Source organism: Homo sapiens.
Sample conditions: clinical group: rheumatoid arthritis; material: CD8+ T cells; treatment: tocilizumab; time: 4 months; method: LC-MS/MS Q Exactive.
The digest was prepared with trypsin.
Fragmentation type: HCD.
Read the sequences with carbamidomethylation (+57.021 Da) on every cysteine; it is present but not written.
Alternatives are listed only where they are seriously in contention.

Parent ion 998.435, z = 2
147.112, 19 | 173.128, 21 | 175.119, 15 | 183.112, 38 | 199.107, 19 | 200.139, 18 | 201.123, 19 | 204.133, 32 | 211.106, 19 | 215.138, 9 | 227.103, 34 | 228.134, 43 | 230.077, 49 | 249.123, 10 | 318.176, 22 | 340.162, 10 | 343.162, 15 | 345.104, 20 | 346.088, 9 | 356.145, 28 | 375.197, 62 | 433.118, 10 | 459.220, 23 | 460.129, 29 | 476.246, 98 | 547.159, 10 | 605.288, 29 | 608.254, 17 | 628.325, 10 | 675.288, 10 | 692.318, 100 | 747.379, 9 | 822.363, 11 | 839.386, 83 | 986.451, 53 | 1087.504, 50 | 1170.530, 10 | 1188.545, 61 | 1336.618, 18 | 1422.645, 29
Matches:
1) INDDDSFTTFFSETGNGK isolated at M+1 [0.90]
Intensity explained: 78%
Cleavages seen: 14 of 17
Protein: Tubulin alpha-8 chain (TUBA8, Q9NY65)
Precursor neutral mass: 1994.855 Da (M+1 peak)
Fragment annotation: y1 at 147.112, y2 at 204.133, y3 at 318.176, y4 at 375.197, y5 at 476.246, y6 at 605.288, y7 at 692.318, y8 at 839.386, y9 at 986.451, y10 at 1087.504, y11 at 1188.545, y13 at 1422.645, b2 at 228.134, b3 at 343.162, y5-NH3 at 459.220, y7-NH3 at 675.288, y8-NH3 at 822.363, y11-H2O at 1170.530, b2-NH3 at 211.106, a2 at 200.139, int. ND at 230.077, int. FT at 249.123, int. NDD at 345.104, int. DDD at 346.088, int. DDDS at 433.118, int. NDDD at 460.129